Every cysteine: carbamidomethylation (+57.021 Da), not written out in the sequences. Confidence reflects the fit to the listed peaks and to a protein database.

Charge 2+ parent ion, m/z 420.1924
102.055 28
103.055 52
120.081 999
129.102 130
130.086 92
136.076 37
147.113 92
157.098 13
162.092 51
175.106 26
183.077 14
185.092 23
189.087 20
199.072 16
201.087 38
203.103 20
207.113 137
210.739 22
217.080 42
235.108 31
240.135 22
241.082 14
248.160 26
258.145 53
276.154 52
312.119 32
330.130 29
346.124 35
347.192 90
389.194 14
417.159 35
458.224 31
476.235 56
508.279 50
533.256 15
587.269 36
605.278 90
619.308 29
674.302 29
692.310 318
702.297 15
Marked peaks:
* 102.055 = Imm-E
* 120.081 = Imm-F
* 129.102 = y1-H2O+
* 130.086 = y1-NH3+
* 147.113 = y1+
* 183.077 = EA-H2O internal
* 189.087 = SE-CO internal
* 199.072 = SE-H2O internal
* 201.087 = EA internal
* 207.113 = a2+
* 217.080 = SE internal
* 235.108 = b2+
* 258.145 = y2-H2O+
* 276.154 = y2+
* 312.119 = EEA-H2O internal
* 330.130 = EEA internal
* 346.124 = SEE internal
* 347.192 = y3+
* 417.159 = SEEA internal
* 458.224 = y4-H2O+
* 476.235 = y4+
* 587.269 = y5-H2O+
* 605.278 = y5+
* 674.302 = y6-H2O+
* 692.310 = y6+
Candidate: FSEEAEK, 0.99
Formula: C36H54N8O15; Monoisotopic mass: 838.3709 Da; Mass error: -0.7 ppm; Explained intensity: 85%; Backbone bonds with an ion: 6 of 6; Protein: Phosphoribosylformylglycinamidine synthase (purL, Q18CW3); Protein's organism: Clostridioides difficile; Observed mass: 838.370 Da

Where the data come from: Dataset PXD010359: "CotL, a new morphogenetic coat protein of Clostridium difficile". Sample from Clostridioides difficile 630. Spore protein pellets in 8 M urea/100 mM NH4HCO3, sonicated, reduced (TCEP), alkylated (iodoacetamide), digested with Lys-C then trypsin, C18 desalted; nLC-1000 coupled to Q Exactive HF, DDA. The sample: strain: 630; material: spores; extract: total spore proteins, urea 8 M. For digestion, trypsin was used. Precursors were fragmented using HCD; instrument: Q Exactive HF.